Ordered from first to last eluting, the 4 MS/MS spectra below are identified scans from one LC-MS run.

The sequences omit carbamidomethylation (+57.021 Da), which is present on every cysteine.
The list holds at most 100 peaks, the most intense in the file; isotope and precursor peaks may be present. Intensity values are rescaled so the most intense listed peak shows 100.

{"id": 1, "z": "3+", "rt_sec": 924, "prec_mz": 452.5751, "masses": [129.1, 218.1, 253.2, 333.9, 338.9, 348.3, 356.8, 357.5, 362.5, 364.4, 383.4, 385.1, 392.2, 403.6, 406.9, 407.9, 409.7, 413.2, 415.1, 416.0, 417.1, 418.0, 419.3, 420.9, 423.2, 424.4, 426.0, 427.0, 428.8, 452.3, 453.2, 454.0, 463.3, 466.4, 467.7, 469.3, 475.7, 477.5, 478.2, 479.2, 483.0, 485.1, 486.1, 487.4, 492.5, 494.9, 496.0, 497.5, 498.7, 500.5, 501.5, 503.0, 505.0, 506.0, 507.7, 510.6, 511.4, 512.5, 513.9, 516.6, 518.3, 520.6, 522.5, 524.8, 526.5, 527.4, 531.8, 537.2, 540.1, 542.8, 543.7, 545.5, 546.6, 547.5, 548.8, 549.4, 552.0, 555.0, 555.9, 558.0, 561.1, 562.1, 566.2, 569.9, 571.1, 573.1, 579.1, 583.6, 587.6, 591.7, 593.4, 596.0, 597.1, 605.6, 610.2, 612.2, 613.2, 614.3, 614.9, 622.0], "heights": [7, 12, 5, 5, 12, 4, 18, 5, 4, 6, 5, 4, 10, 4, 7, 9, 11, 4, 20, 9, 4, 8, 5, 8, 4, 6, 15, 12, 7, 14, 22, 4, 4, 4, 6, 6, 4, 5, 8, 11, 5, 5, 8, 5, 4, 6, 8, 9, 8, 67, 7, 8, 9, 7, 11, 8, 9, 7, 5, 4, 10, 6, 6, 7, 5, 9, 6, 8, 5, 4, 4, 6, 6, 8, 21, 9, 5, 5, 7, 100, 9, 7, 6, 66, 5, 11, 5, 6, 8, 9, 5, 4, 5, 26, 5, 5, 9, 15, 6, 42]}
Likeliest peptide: LKDHMVREEAK (0.98)
Theoretical neutral mass: 1354.7027 Da; Measured neutral mass: 1354.703 Da
Peak annotations: 218.1 -> y2 | 500.5 -> y8^2 | 558.0 -> y9^2 | 622.0 -> y10^2 | 569.9 -> b9^2 | 605.6 -> b10^2

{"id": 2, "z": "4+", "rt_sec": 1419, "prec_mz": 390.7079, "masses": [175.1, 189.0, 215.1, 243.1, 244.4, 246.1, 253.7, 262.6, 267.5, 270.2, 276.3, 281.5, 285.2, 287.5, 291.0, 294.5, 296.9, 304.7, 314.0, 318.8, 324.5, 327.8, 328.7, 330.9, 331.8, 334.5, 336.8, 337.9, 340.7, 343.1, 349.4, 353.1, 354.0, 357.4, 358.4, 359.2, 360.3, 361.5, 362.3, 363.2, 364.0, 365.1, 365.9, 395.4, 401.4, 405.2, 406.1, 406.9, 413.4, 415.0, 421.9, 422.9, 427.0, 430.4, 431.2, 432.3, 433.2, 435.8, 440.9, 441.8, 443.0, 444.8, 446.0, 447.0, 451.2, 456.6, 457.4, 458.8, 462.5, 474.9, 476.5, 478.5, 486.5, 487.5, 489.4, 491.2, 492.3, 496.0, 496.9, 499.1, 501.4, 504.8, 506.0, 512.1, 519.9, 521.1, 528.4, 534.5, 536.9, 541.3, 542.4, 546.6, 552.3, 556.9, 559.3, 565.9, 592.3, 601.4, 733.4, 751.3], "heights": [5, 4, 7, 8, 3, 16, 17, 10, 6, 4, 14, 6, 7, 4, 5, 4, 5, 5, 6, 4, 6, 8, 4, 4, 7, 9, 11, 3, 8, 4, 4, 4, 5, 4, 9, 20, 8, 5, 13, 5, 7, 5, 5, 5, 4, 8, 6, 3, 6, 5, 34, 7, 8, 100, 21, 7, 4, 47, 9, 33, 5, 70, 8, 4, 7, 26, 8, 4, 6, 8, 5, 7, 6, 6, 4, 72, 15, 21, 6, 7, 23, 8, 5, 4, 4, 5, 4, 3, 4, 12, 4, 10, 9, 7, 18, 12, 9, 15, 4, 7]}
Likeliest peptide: EREHQAHLEALAR (0.99)
Theoretical neutral mass: 1558.7964 Da; Measured neutral mass: 1558.802 Da
Peak annotations: 175.1 -> y1 | 246.1 -> y2 | 359.2 -> y3 | 430.4 -> y4 | 559.3 -> y5 | 336.8 -> y6^2 | 440.9 -> y8^2 | 552.3 -> b4 | 340.7 -> b5^2 | 751.3 -> b6 | 444.8 -> b7^2 | 501.4 -> b8^2 | 565.9 -> b9^2 | 601.4 -> b10^2 | 541.3 -> y5-H2O | 435.8 -> b7-H2O^2 | 592.3 -> b10-H2O^2 | 431.2 -> y4 13C | 542.4 -> y5-H2O 13C

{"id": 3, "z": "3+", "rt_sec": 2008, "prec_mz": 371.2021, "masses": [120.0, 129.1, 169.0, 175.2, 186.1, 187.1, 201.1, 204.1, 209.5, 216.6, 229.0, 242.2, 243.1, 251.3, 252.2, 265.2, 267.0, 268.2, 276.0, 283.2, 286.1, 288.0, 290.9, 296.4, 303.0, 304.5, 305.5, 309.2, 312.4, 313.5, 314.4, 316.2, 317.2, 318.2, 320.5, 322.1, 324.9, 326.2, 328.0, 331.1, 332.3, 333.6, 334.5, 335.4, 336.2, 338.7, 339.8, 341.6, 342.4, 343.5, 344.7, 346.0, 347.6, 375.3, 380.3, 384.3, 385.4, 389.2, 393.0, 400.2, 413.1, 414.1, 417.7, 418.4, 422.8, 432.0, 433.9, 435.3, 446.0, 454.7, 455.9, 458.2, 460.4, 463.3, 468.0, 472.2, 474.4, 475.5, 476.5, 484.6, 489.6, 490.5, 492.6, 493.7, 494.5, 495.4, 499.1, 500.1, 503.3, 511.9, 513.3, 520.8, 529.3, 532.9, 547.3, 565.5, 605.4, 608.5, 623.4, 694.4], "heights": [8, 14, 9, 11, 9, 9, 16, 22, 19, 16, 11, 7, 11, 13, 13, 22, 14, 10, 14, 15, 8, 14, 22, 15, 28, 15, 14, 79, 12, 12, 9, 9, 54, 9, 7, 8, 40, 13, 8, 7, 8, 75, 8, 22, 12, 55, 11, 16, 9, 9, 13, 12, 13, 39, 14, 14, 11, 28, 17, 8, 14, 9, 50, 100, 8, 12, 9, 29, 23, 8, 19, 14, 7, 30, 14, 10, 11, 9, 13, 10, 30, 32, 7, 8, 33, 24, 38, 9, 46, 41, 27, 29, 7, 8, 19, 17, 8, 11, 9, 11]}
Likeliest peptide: APHGPSFTIGK (0.99)
Theoretical neutral mass: 1110.5822 Da; Measured neutral mass: 1110.584 Da
Peak annotations: 204.1 -> y2 | 317.2 -> y3 | 418.4 -> y4 | 565.5 -> y5 | 283.2 -> y5^2 | 375.3 -> y7^2 | 520.8 -> y10^2 | 169.0 -> b2 | 460.4 -> b5 | 547.3 -> b6 | 694.4 -> b7 | 454.7 -> b9^2 | 529.3 -> b6-H2O | 120.0 -> immonium F

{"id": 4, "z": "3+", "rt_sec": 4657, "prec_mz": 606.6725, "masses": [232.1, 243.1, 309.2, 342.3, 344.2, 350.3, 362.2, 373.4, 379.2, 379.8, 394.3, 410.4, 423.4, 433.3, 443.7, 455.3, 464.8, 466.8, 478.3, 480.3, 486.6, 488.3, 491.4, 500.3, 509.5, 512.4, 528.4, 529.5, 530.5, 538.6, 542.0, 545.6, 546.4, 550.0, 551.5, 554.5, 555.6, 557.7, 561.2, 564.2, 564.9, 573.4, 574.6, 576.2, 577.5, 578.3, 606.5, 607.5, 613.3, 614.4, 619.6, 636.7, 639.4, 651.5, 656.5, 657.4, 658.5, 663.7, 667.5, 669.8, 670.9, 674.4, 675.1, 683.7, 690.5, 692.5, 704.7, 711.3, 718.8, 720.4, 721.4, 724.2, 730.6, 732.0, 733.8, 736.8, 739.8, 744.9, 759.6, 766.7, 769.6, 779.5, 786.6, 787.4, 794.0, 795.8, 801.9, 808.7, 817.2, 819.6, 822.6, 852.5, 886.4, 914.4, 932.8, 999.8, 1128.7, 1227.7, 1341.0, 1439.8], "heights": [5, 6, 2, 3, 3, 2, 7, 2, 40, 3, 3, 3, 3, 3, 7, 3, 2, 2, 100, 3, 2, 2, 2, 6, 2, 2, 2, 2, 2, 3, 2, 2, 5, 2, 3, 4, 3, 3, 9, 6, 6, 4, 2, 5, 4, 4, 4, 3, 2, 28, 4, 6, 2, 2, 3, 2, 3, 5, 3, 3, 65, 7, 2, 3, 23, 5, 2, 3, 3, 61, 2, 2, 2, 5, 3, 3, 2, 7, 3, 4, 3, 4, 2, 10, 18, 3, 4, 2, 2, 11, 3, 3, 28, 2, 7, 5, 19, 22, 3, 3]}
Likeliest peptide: MDWLQLVLEVLVFGR (0.99)
Theoretical neutral mass: 1816.9910 Da; Measured neutral mass: 1816.996 Da
Peak annotations: 379.2 -> y3 | 478.3 -> y4 | 690.5 -> y6 | 819.6 -> y7 | 410.4 -> y7^2 | 786.6 -> y13^2 | 433.3 -> b3 | 546.4 -> b4 | 674.4 -> b5 | 787.4 -> b6 | 886.4 -> b7 | 500.3 -> b8^2 | 1128.7 -> b9 | 1227.7 -> b10 | 614.4 -> b10^2 | 670.9 -> b11^2 | 1439.8 -> b12 | 720.4 -> b12^2 | 794.0 -> b13^2

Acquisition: Species listed for the study: Mus musculus and Rattus norvegicus. The sample: material: brain membrane fraction; treatment: control IgG affinity purification; method: Orbitrap Elite, CID top10. Protein cleavage by trypsin. Fragmentation mode: CID. Fragment m/z values are accurate only to about 0.5.